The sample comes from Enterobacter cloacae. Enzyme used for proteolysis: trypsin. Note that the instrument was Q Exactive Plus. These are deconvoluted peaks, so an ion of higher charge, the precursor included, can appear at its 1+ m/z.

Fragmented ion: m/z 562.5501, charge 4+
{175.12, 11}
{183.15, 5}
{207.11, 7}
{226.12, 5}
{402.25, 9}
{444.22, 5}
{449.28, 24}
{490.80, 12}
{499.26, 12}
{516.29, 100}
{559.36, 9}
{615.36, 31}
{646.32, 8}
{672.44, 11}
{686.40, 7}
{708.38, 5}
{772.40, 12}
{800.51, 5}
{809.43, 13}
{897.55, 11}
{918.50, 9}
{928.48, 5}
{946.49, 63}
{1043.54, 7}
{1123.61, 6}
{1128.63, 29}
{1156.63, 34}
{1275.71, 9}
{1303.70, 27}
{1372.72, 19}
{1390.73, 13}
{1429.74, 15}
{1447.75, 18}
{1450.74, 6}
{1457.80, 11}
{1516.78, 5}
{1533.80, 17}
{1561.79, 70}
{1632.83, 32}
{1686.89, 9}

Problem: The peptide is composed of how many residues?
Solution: Length: 20 residues.

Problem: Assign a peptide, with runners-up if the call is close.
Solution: RVFAYATHPIFSGNAVNNLR (confident, 99%)

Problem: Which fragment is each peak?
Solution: y_1 = 175.12, y_3 = 402.25, y_4-NH3 = 499.26, y_4 = 516.29, y_5 = 615.36, y_6 = 686.40, b_6 = 708.38, b_14-H2O^2+ = 772.40, b_7 = 809.43, a_8 = 918.50, b_8-H2O = 928.48, b_8 = 946.49, b_9 = 1043.54, a_10 = 1128.63, b_10 = 1156.63, a_11 = 1275.71, b_11 = 1303.70, b_12-H2O = 1372.72, b_12 = 1390.73, b_13-H2O = 1429.74, b_13 = 1447.75, a_14 = 1533.80, b_14 = 1561.79, b_15 = 1632.83

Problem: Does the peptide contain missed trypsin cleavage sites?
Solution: After R1; 1 in total.

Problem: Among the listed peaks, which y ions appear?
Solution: y1, y3, y4, y5 and y6.

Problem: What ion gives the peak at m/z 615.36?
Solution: mz=615.36; ion=y_5; description=the last 5 residues (VNNLR), charge 1+

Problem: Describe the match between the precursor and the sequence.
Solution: The calculated m/z is 562.5500, so the error is +0.2 ppm.